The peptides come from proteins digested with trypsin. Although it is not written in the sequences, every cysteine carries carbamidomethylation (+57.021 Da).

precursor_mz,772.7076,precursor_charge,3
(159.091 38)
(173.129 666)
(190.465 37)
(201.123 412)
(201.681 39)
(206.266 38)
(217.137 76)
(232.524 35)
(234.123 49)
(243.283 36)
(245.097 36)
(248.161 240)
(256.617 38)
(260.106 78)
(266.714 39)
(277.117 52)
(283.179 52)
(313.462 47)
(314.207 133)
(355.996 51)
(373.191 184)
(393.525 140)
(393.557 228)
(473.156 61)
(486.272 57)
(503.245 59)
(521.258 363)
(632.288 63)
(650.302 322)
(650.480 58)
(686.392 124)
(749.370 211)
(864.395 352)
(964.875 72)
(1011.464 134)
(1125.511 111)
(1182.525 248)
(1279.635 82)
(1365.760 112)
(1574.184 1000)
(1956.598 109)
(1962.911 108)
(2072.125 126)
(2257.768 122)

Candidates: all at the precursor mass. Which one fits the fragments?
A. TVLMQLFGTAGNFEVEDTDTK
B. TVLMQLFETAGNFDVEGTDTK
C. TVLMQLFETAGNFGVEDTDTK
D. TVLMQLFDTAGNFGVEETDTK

Option B: TVLMQLFETAGNFDVEGTDTK. The counts of b and y ions that match are 4 for A, 11 for B, 8 for C and 4 for D.

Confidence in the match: firm
Interpreted peaks: {"y2": 248.161, "y5": 521.258, "y6": 650.302, "y7": 749.370, "y8": 864.395, "y9": 1011.464, "y10": 1125.511, "y11": 1182.525, "b2": 201.123, "b3": 314.207, "b6": 686.392, "y5-H2O": 503.245, "y6-H2O": 632.288, "a2": 173.129, "internal MQ": 260.106, "internal FE": 277.117, "internal LMQ": 373.191, "internal LMQL": 486.272}